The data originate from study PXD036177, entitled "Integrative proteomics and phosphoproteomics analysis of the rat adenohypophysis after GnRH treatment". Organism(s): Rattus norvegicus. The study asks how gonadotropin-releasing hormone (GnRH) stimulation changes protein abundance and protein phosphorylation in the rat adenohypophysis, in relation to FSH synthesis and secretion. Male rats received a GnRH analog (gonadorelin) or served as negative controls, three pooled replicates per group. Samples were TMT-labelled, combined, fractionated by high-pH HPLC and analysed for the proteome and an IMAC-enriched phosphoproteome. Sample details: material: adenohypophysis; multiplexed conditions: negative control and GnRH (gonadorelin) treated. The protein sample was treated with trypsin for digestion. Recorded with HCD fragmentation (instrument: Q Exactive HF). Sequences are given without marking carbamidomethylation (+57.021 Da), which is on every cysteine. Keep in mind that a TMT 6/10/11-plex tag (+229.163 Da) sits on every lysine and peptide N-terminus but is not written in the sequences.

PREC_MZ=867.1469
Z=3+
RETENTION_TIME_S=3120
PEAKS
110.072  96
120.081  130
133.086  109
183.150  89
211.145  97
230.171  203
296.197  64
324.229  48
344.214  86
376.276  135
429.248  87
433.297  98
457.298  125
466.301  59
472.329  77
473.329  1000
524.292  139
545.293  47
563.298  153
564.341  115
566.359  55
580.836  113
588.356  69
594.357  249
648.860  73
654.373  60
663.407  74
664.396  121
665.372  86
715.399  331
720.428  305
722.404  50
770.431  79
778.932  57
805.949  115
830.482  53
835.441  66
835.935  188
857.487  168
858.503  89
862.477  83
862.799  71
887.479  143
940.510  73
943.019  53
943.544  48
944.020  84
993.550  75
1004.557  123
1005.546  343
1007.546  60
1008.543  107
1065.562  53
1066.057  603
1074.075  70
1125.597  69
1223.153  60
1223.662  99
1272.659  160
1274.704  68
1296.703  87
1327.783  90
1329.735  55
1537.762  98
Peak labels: 376.276 (y1) | 433.297 (y2) | 564.341 (y3) | 663.407 (y4) | 720.428 (y5) | 857.487 (y6) | 429.248 (y6(2+)) | 1004.557 (y7) | 1327.783 (y10) | 664.396 (y10(2+)) | 943.019 (y15(2+)) | 545.293 (b2) | 715.399 (b4) | 940.510 (b6) | 1125.597 (b8) | 1272.659 (b9) | 324.229 (internal PII) | 110.072 (H immonium) | 120.081 (F immonium) | 230.171 (cleaved tag)
Leading candidate: WEGLPQQGFPIIFHGVMGK - almost certain
Modified residues: only the fixed ones
Chemical formula: C118[13C]8H189N27[15N]2O28S
Mass error: +0.1 ppm
Explained intensity: 31%
Bond coverage: 12 of 18
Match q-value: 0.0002
Protein: RNA helicase (Mov10, A6K3P8)
Measured neutral mass: 2598.419 Da
Order taken from the database: W1-E2, G3-L4, P5-Q6, Q7-G8, P10-I12